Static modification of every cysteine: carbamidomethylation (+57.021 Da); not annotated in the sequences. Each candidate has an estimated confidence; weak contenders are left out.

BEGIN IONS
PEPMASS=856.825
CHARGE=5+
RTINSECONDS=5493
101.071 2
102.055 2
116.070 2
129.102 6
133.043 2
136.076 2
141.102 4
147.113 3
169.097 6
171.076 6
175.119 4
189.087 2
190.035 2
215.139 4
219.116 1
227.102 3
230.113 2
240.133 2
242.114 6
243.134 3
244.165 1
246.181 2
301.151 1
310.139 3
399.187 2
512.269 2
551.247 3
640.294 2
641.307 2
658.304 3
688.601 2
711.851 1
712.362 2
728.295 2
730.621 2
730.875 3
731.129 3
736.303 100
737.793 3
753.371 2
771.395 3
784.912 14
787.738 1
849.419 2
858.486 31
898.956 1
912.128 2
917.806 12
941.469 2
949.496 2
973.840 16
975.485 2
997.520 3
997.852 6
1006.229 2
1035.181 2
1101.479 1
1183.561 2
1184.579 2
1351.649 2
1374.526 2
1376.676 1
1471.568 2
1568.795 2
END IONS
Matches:
- STAPETAIECTQAPAPASEDEKVVVEPPEGEEKVEKAEVK via the M+1 peak: 90%
Modifications: only the fixed ones; Chemical formula: C182H296N46O70S; Cleavages seen: 12 of 39; Organism: Homo sapiens; Precursor neutral mass: 4279.089 Da (M+1 peak); Residues the ladder does not order: S1-T2, A3-A7, E9-Q12, P16-V24, P27-E38
Explained peaks: 101.071 (Imm-Q) | 102.055 (Imm-E) | 129.102 (y(1)-H2O) | 133.043 (Imm-C(cam)) | 147.113 (y(1)) | 171.076 (b(2)-H2O) | 189.087 (b(2)) | 240.133 (internal APA) | 242.114 (b(3)-H2O) | 246.181 (y(2)) | 301.151 (internal TQA) | 399.187 (internal TAPE) | 512.269 (internal PETAI) | 640.294 (b(7)-H2O) | 658.304 (b(7)) | 753.371 (b(8)-H2O) | 771.395 (b(8)) | 784.912 (y(14)^2) | 849.419 (y(15)^2) | 898.956 (y(16)^2) | 917.806 (y(25)^3) | 941.469 (y(26)^3) | 973.840 (y(27)^3) | 997.520 (y(28)^3) | 997.852 (y(28)^3 isotope) | 1183.561 (b(23)-H2O^2) | 1568.795 (y(14))

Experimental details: The sample was obtained from Homo sapiens. Conditions of this sample: strain: primary erythroid progenitor (CFU-E) cells; material: whole cell lysate; clinical group: healthy donor; treatment: unstimulated, growth factor deprived; method: label-free LC-MS/MS, Q Exactive. Enzymatic digestion was performed using trypsin. Fragmentation: HCD.